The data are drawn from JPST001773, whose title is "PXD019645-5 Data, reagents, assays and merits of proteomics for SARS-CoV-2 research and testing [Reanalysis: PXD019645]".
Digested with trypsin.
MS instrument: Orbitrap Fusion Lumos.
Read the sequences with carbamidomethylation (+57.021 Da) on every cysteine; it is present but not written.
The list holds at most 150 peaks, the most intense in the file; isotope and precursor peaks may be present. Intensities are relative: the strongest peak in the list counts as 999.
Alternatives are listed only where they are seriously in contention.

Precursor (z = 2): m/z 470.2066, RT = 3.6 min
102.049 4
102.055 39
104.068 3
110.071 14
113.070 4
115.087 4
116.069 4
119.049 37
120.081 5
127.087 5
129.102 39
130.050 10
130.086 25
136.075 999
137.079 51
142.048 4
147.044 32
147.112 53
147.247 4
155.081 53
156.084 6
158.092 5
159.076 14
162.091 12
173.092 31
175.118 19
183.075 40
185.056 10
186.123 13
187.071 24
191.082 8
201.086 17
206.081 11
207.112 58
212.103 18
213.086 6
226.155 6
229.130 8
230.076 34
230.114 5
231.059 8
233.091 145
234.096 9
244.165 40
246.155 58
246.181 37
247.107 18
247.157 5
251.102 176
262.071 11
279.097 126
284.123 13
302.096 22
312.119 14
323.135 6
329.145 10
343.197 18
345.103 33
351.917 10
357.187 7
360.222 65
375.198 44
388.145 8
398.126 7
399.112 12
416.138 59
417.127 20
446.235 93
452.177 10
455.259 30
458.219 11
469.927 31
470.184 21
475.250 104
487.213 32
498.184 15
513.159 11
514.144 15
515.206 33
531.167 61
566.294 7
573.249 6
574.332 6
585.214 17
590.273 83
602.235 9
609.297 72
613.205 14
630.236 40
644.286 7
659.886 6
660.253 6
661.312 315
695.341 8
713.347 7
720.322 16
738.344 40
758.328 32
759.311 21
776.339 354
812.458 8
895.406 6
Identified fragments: y1-H2O = 129.102; y1-NH3 = 130.086; imm(Y) = 136.075; imm(Y) M+1 = 137.079; y1 = 147.112; DA-CO internal = 159.076; DA internal = 187.071; DN internal = 230.076; DD internal = 231.059; y2 = 246.181; a2 = 251.102; b2 = 279.097; DAD internal = 302.096; DNV internal = 329.145; y3-NH3 = 343.197; DDN internal = 345.103; y3 = 360.222; ADDN internal = 416.138; DADD internal = 417.127; y4-NH3 = 458.219; y4 = 475.250; y5-NH3 = 573.249; y5 = 590.273; y6-NH3 = 644.286; y6 = 661.312; y7-H2O = 758.328; y7-NH3 = 759.311; y7 = 776.339
Peptide call: YDADDNVK (99%)
PTMs: none
Molecular formula: C39H58N10O17
Calculated monoisotopic mass: 938.3981 Da
Cleavages seen: 7 of 7
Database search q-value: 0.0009
Observed mass: 938.399 Da
Order not shown by the fragments: none